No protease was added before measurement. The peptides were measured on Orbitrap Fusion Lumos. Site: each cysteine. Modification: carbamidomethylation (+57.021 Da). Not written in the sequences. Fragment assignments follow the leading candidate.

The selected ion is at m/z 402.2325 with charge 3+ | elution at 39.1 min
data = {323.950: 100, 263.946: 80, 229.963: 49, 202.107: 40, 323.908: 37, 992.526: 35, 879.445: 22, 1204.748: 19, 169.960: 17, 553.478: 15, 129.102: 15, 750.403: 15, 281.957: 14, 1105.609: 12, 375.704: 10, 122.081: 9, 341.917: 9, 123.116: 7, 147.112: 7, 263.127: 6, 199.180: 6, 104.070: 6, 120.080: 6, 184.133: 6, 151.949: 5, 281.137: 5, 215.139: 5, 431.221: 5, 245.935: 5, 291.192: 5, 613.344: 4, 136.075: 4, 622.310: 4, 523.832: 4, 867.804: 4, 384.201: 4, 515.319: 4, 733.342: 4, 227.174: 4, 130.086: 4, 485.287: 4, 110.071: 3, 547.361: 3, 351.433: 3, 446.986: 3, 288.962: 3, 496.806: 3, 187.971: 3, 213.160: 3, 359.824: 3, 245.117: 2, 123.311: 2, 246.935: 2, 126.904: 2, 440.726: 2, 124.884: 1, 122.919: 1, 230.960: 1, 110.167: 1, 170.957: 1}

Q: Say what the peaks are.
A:
147.112,y1 +K
613.344,y4 +RFY
750.403,y5 +H
375.704,y5++
879.445,y6 +E
992.526,y7 +L
1105.609,y8 +L
213.160,b2 +VL
129.102,y1-H2O
130.086,y1-NH3
431.221,y6-H2O++
110.071,H immonium
120.080,F immonium
136.075,Y immonium

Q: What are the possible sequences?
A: VLLEHRFYK
Match confidence: 0.99
Competing matches: n/a

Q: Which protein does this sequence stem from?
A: Differentially expressed in FDCP 8 homolog (DEF8, Q6ZN54), residues 196 to 204.

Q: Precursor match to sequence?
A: Against the calculated m/z of 402.2328, the error is -0.6 ppm.

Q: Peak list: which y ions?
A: y1, y4, y5, y6, y7 and y8.